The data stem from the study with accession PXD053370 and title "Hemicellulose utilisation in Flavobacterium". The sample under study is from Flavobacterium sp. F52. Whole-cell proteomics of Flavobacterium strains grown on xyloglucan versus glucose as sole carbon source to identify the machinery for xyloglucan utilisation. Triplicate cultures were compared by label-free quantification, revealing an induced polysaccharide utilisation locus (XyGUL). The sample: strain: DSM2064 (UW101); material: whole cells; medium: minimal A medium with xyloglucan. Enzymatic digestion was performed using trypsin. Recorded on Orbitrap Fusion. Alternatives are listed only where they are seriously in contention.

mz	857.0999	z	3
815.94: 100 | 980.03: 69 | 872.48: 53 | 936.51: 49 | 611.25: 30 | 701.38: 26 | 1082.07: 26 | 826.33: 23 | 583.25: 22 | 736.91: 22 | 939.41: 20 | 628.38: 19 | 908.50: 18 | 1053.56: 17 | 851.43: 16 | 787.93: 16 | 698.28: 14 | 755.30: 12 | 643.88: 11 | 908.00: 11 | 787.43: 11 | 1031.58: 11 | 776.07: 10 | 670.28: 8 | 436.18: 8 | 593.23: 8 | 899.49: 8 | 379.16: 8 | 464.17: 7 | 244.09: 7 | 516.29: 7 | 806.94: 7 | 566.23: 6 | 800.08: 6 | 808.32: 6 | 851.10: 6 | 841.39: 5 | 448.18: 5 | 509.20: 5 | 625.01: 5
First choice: GDAYGFSGAIGTAN[+0.9840]GVVSSTKPSAVVR - firm
Modifications: deamidation on N14
Chemical formula: C111H177N31O39
Monoisotopic mass: 2568.2820 Da
Intensity explained: 94%
Backbone bonds with an ion: 14 of 26
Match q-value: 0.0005
Residues the ladder does not order: G1-A3, G15-V17, S18-K21, P22-R27
Peak annotations:
815.94 → y17++
980.03 → y21++
872.48 → y18++
936.51 → y20++
611.25 → b6
701.38 → y14++
1082.07 → y23++
826.33 → b9
583.25 → a6
736.91 → y15++
939.41 → b10
628.38 → y6
908.50 → y19++ M+1
1053.56 → y22++
851.43 → prec-NH3+++
787.93 → y16++ M+1
698.28 → b7
755.30 → b8
643.88 → y13++
908.00 → y19++
787.43 → y16++
1031.58 → y10
776.07 → y24+++
670.28 → a7
436.18 → a5
593.23 → b6-H2O
899.49 → y19-NH3++
464.17 → b5
244.09 → b3
516.29 → y10++
806.94 → y17-H2O++
808.32 → b9-H2O
851.10 → prec-H2O+++